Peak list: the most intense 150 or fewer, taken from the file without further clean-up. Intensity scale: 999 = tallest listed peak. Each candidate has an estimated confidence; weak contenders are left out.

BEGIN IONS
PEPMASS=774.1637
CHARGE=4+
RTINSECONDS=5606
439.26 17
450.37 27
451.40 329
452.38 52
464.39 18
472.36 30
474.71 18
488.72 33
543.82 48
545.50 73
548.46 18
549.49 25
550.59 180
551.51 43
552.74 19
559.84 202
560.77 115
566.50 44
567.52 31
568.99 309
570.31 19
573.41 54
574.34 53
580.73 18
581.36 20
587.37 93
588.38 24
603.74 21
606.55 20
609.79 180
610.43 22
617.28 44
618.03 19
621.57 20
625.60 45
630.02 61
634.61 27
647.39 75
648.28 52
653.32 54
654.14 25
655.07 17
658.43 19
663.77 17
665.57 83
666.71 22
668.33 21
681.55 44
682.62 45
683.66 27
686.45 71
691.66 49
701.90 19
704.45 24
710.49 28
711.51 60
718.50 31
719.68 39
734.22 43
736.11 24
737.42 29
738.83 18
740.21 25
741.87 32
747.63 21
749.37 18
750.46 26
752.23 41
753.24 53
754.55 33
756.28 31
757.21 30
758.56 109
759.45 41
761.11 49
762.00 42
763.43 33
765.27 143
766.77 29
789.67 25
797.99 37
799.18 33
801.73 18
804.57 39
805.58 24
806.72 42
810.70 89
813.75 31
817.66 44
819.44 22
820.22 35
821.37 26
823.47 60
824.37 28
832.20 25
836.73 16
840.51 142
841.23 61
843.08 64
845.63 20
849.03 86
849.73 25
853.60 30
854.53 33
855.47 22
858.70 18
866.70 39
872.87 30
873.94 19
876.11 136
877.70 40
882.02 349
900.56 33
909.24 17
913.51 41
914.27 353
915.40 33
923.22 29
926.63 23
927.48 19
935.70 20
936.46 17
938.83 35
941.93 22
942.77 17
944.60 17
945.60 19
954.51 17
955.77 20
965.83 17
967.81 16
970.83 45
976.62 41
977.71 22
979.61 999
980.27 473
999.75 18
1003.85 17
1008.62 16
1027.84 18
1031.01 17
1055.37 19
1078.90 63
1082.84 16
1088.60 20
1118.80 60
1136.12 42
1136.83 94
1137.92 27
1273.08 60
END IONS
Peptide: [+304.2071]-K[+304.2071]TGSYIYEEFMPTDGTDVK[+304.2071] (99%)
Formula: C121[13C]21H220N24[15N]6O43S; Calculated mass: 3092.6198 Da; Mass error: +1.9 ppm; Matched intensity: 32%; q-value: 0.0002
Identified fragments:
m/z 451.40: y1
m/z 452.38: y1 isotope
m/z 550.59: y2
m/z 551.51: y2 isotope
m/z 568.99: y8 2+
m/z 665.57: y3
m/z 666.71: y3 isotope
m/z 810.70: a2
m/z 840.51: b9 2+
m/z 914.27: b10 2+
m/z 979.61: b11 2+
m/z 1136.83: y8
m/z 1137.92: y8 isotope

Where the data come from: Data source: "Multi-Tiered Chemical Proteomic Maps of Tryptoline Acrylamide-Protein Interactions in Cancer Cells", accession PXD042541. Species of origin: Homo sapiens. Recorded for this sample: strain: Ramos; material: cells. The proteins were cleaved with trypsin. Tandem mass spectra were obtained by CID. MS2 resolution: low (0.5 m/z tolerance).